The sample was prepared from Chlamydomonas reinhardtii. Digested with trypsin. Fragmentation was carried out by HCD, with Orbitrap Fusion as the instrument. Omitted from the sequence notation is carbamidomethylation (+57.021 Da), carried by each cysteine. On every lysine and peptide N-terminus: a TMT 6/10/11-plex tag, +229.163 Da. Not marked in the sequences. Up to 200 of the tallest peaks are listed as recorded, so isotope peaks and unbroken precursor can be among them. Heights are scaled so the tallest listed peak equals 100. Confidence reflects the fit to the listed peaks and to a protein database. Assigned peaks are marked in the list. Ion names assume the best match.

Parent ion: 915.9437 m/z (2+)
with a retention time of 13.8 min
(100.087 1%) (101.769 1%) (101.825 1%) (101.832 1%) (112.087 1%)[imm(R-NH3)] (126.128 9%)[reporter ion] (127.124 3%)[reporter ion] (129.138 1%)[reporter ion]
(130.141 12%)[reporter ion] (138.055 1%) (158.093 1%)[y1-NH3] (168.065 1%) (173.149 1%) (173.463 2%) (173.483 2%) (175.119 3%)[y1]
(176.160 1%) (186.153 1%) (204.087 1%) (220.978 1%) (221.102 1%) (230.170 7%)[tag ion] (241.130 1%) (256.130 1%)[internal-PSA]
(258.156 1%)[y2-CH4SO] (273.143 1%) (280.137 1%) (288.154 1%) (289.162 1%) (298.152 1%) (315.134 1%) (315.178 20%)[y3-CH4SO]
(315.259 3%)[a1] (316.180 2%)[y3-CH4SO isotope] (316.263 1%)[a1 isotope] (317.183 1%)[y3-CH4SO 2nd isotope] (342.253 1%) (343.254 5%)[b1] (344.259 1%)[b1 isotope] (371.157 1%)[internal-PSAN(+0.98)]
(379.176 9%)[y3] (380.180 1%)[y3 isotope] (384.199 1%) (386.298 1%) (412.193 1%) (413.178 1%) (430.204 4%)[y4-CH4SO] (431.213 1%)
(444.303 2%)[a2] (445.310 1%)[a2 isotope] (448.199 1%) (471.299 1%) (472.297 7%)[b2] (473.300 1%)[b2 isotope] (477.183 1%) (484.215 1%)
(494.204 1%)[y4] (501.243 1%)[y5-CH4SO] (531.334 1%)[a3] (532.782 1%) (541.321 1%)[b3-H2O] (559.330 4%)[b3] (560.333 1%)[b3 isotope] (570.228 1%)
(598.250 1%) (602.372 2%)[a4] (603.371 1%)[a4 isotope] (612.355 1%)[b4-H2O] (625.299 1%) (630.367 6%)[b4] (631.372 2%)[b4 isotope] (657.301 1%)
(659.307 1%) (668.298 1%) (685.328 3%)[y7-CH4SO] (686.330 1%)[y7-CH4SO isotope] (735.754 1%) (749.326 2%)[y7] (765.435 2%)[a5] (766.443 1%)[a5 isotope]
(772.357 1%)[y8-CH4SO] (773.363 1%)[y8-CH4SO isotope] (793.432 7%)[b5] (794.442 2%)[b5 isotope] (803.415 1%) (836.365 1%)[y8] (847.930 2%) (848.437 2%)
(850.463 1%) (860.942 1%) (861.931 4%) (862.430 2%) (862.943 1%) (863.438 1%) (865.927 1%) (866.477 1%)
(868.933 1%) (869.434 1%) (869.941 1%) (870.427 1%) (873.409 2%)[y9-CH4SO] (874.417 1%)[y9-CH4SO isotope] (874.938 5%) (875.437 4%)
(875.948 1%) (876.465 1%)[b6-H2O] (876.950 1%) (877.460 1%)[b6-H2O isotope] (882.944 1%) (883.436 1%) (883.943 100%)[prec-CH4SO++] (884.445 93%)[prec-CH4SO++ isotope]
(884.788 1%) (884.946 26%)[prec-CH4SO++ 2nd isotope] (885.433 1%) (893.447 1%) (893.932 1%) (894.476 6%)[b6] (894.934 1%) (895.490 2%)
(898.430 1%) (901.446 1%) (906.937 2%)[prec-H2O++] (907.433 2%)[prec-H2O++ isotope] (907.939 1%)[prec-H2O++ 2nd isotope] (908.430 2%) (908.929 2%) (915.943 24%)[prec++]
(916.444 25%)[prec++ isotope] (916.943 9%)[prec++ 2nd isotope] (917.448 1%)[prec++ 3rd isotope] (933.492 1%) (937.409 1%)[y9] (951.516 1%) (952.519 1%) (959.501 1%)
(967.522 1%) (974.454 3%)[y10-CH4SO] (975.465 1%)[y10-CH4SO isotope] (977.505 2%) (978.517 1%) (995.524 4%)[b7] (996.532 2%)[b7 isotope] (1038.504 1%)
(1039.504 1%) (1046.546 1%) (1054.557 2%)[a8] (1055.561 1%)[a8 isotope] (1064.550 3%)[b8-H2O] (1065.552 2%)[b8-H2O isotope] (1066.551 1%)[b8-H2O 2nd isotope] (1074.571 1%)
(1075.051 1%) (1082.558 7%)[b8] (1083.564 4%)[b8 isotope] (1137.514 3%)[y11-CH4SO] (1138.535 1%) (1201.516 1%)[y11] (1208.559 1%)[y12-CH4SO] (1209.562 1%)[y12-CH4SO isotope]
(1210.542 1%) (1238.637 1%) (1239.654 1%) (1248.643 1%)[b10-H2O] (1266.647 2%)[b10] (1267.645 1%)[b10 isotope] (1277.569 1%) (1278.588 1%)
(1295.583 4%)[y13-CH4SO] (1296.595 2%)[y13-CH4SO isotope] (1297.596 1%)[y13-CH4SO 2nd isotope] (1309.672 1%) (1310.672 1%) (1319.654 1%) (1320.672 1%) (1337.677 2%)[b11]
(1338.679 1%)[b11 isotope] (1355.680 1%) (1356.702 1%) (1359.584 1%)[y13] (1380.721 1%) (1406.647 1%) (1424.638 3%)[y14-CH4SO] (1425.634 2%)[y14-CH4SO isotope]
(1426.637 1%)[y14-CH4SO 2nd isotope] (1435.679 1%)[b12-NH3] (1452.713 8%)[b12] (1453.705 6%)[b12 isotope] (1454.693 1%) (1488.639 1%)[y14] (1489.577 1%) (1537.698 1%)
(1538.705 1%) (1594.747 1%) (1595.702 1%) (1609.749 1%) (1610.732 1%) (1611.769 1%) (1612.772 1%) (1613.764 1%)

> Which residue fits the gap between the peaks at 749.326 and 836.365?
The residue matching the gap of 87.039 is serine (S), residue mass 87.032.

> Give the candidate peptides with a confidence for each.
  LESAYTTSPSAN(+0.98)GM(+15.99)R (99%)

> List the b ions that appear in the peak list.
b1, b2, b3, b4, b5, b6, b7, b8, b10, b11 and b12.

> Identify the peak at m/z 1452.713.
The ion observed at m/z 1452.713 is b12. It represents the first 12 residues (LESAYTTSPSAN), charge 1+.

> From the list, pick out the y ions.
y1, y3, y4, y7, y8, y9, y11, y13 and y14.